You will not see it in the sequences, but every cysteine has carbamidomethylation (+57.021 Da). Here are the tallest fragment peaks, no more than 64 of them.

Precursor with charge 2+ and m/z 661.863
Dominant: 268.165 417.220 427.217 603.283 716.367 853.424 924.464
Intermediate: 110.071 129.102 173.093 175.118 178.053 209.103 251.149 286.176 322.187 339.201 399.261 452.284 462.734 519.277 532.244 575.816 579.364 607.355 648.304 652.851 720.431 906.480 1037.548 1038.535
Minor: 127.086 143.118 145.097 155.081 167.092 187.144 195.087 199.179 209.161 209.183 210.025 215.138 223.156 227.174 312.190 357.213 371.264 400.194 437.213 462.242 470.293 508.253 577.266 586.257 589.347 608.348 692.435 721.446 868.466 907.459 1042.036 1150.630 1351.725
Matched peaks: y1 (175.118), y4 (417.220), y5 (532.244), y6 (603.283), y7 (716.367), y8 (853.424), y8^2 (427.217), y9 (924.464), y9^2 (462.734), y10 (1037.548), y10^2 (519.277), y11 (1150.630), y11^2 (575.816), b2 (173.093), b3 (286.176), b4 (399.261), b5 (470.293), b6 (607.355), y4-NH3 (400.194), y6-NH3 (586.257), b2-H2O (155.081), b3-H2O (268.165), b5-H2O (452.284), b6-H2O (589.347), a2 (145.097), a4 (371.264), a6 (579.364), prec-H2O^2 (652.851), int TI-CO (187.144), int IL-CO (199.179), int AH (209.103), int TI (215.138), int HL-CO (223.156), int IL (227.174), int HL (251.149), int LAH (322.187), int HLAD (437.213), imm H (110.071)
Plausible peptides:
- ATILAHLADAGNR | confident, 99%
PTMs: none
Chemical formula: C56H95N19O18
Calculated monoisotopic mass: 1321.7102 Da
Matched intensity: 84%
Protein match: Cytochrome bc1 complex Rieske iron-sulfur subunit (RAM_11215, A0A9R0NU92)
Measured neutral mass: 1321.711 Da
Order taken from the database: A1-T2, A10-N12

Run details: The analysed material came from Amycolatopsis mediterranei S699. Sample details: material: cells. Peptides were generated by digestion with trypsin. Instrument | Q Exactive.